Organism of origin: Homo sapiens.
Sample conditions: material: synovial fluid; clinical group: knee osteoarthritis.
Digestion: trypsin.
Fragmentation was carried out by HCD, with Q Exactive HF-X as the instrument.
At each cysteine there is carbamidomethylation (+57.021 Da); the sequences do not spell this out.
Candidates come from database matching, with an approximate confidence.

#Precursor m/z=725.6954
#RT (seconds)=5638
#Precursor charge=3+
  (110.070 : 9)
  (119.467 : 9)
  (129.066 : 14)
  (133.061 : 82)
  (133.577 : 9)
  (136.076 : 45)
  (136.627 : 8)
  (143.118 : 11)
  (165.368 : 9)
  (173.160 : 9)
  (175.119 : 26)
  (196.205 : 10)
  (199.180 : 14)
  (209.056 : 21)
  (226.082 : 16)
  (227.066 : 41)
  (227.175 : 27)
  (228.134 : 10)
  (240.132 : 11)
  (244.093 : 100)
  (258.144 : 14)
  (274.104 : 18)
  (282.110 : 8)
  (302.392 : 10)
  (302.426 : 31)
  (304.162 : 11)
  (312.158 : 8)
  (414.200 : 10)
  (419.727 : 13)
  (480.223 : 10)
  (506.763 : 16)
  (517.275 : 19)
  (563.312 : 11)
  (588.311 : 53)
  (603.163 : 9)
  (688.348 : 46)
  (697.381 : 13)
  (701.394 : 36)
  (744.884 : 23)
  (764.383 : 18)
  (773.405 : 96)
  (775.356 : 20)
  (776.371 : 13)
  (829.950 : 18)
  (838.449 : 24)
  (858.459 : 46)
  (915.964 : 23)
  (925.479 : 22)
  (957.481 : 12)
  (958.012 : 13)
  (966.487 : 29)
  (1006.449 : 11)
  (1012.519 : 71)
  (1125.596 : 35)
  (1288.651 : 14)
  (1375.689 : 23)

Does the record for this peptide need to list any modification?
Modifications to report: none.

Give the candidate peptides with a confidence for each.
DQTDGLGLSYLSSHIANVER
Reliability: confident, 99%

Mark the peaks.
{"b2": 244.093, "y14 2+": 773.405, "y9": 1012.519, "y5": 588.311, "y16 2+": 858.459, "y12 2+": 688.348, "imm. Y": 136.076, "b2-NH3": 227.066, "y6": 701.394, "y10": 1125.596, "y18 2+": 966.487, "y1": 175.119, "y7": 838.449, "y12": 1375.689, "y17 2+": 915.964, "y13 2+": 744.884, "y8": 925.479, "y4": 517.275, "int(TDG)": 274.104, "y15 2+": 829.950, "b2-H2O": 226.082, "y9 2+": 506.763, "y11": 1288.651, "int(GLS)": 258.144, "y7 2+": 419.727, "y18-H2O 2+": 957.481, "int(GLS-H2O)": 240.132, "y2": 304.162, "y10 2+": 563.312, "int(GLG)": 228.134, "int(ANVE)": 414.200, "imm. H": 110.070}